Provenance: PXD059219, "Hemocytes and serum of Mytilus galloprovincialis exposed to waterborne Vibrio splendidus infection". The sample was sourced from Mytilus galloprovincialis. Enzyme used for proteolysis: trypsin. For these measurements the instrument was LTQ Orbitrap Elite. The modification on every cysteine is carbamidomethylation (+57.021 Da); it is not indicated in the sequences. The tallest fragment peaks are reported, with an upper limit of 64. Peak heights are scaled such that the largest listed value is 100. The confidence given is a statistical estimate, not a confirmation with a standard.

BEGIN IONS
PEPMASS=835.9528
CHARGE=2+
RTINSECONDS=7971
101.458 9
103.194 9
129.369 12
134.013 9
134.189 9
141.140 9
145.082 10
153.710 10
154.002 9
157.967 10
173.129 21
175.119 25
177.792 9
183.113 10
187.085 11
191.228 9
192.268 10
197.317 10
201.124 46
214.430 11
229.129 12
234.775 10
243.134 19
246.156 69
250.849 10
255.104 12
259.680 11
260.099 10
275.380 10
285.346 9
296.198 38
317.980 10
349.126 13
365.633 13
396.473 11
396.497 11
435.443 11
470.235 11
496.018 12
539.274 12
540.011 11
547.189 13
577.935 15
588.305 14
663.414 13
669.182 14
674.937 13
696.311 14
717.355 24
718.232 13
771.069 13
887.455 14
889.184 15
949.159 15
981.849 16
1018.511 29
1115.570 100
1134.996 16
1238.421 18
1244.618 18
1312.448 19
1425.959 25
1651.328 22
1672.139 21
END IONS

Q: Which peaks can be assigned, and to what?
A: y(1) at 175.12 | y(2) at 246.16 | y(5) at 588.31 | y(6) at 717.36 | y(9) at 1018.51 | y(10) at 1115.57 | y(11) at 1244.62 | b(2) at 201.12 | y(2)-NH3 at 229.13 | b(2)-H2O at 183.11 | b(3)-H2O at 296.20 | a(2) at 173.13

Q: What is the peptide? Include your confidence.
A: LSLLEPTSLEQVDAR, 0.99

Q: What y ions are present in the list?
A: y1, y2, y5, y6, y9, y10 and y11.

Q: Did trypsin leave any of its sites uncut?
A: No missed sites.

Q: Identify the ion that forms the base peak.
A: m/z 1115.570, ion y(10), the last 10 residues (PTSLEQVDAR), charge 1+.